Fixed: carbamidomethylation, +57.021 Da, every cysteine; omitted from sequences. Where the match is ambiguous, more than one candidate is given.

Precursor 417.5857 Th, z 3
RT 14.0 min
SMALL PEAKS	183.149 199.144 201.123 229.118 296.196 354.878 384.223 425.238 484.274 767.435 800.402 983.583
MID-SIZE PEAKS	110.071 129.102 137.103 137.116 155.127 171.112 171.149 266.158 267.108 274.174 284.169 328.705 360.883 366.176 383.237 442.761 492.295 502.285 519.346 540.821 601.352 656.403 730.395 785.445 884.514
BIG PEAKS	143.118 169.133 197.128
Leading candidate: GIPVVEHK(+8.01)VEK(+8.01)
Conf.: high, 99%
Elemental formula: C44[13C]12H95N11[15N]4O16
Precursor error: -1.0 ppm
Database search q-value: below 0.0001
Residues the ladder does not order: G1-I2
Fragment matches: immonium H = 110.07 | y(1)-H2O = 137.12 | a(2) = 143.12 | y(1) = 155.13 | int(PV-CO) = 169.13 | b(2) = 171.11 | int(VV-CO) = 171.15 | int(PV) = 197.13 | int(VV) = 199.14 | int(VE-CO) = 201.12 | int(VE) = 229.12 | y(2)-H2O = 266.16 | int(EH) = 267.11 | int(HK(+8.01)) = 274.17 | y(2) = 284.17 | int(PVV) = 296.20 | y(5)^2+ = 328.71 | y(9)^3+ = 360.88 | int(VEH) = 366.18 | y(3) = 383.24 | y(6)-H2O^2+ = 384.22 | int(PVVE) = 425.24 | y(7)^2+ = 442.76 | y(8)^2+ = 492.30 | int(VEHK(+8.01)) = 502.29 | y(4) = 519.35 | y(9)^2+ = 540.82 | y(5) = 656.40 | y(6)-H2O = 767.44 | y(6) = 785.45 | y(7) = 884.51 | y(8) = 983.58

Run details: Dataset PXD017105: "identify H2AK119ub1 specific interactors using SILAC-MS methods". The sample analysed here came from Homo sapiens. Sample details: strain: HEK293T; material: nuclear extract pull-down; extract: mononucleosome pull-down, in-gel digest; bait: H2AK119ub1 mononucleosome and unmodified H2A mononucleosome mixed. Digestion was done with trypsin. Spectra from Q Exactive, fragmentation method HCD.